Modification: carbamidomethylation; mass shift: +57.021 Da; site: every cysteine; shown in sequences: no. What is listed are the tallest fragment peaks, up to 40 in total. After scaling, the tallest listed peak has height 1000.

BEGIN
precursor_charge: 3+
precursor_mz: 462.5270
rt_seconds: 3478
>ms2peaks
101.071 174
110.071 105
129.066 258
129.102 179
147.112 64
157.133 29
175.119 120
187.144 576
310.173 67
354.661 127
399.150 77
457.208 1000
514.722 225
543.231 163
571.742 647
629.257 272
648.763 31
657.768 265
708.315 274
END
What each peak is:
- a2, 101.07
- b2, 129.07
- y1, 175.12
- y7^2, 457.21
- y8^2, 514.72
- y9^2, 543.23
- y10^2, 571.74
- y11^2, 629.26
- y12-H2O^2, 648.76
- y12^2, 657.77
First choice: AGDGGN[+0.9840]GCMSFRR
Chance of being right: 99%
Modifications: deamidation on N6
Chemical formula: C53H84N20O20S2
Monoisotopic mass: 1384.5612 Da
Backbone bonds with an ion: 7 of 12
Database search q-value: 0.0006
Taxon: Pseudomonas putida

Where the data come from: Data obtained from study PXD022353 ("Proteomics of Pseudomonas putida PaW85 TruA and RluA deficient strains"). Origin (species): Pseudomonas putida KT2440. Conditions of this sample: strain: PaW85 (KT2440 isogenic); material: whole cells; genotype: rluA deletion; medium: M9 glucose + casamino acids; time: mid-log phase. Digestion was done with trypsin. Instrument for these spectra: LTQ Orbitrap XL.